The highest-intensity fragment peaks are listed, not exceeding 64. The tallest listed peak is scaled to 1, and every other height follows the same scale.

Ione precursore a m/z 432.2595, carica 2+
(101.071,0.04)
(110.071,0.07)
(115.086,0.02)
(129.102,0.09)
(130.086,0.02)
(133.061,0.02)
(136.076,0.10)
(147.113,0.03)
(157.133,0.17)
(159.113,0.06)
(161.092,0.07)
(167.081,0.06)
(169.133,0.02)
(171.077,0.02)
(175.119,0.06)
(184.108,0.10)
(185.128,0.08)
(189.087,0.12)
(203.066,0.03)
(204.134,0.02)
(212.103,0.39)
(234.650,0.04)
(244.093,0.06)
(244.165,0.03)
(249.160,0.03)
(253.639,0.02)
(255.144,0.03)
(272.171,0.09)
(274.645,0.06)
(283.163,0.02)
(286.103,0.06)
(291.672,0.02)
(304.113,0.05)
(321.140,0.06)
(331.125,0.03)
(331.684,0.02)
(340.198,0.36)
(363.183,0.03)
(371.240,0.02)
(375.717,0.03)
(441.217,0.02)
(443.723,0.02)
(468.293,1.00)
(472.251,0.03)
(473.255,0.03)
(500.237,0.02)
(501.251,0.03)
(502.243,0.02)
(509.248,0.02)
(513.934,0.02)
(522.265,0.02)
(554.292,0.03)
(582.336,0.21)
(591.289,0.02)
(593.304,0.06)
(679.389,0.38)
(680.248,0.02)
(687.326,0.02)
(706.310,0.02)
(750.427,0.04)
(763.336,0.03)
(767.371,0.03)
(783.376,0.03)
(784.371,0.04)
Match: IAPNPVPR
Match confidence: 0.99
PTMs: none
Molecular formula: C39H66N12O10
Error: +2.3 ppm
Cleavages seen: 7 of 7
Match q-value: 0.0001
Protein: NCAIR mutase (PurE)-related protein-like protein (Amuc_1594, B2ULM7)
Species: Akkermansia muciniphila
Annotation: 157.133 -> a2; 175.119 -> y1; 184.108 -> internal PN-CO; 185.128 -> b2; 212.103 -> internal PN; 234.650 -> y4++; 255.144 -> y2-NH3; 272.171 -> y2; 291.672 -> y5++; 331.684 -> y6-NH3++; 340.198 -> y6++; 371.240 -> y3; 375.717 -> y7++; 468.293 -> y4; 582.336 -> y5; 679.389 -> y6; 750.427 -> y7

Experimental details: Organism(s): Akkermansia muciniphila ATCC BAA-835. The sample: strain: MucT (ATCC BAA-835); material: cells; medium: basal medium; treatment: vehicle control; time: 21 h. Proteins were proteolysed with trypsin. Mass spectrometer: Orbitrap Exploris 480. Fragmentation method: HCD.